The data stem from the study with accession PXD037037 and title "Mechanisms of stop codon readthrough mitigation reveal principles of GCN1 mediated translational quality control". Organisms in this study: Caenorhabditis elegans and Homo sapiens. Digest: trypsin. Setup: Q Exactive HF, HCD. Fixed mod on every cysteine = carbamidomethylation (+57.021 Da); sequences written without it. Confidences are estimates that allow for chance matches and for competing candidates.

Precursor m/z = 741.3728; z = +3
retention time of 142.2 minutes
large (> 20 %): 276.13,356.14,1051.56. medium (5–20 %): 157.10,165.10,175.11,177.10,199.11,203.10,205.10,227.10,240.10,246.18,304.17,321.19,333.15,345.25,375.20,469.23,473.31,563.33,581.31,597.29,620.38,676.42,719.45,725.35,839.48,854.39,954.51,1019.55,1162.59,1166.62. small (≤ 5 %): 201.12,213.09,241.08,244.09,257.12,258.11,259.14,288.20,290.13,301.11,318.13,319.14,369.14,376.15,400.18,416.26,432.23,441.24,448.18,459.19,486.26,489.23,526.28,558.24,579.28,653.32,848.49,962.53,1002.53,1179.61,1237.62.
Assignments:
- 246.18: y2 +VK
- 345.25: y3 +V
- 473.31: y4 +Q
- 620.38: y5 +F
- 719.45: y6 +V
- 848.49: y7 +E
- 962.53: y8 +N
- 1019.55: y9 +G
- 1166.62: y10 +F
- 203.10: b2 +TT
- 558.24: b5 +PEE
- 1002.53: y9-17
- 653.32: b6-18
- 175.11: a2
Proposed peptide: TTPEEIQQEFGNEVFQVVK
Certainty: high, 99%
Modifications: none
Monoisotopic mass: 2221.0903 Da
Organism: Caenorhabditis elegans
Measured neutral mass: 2221.097 Da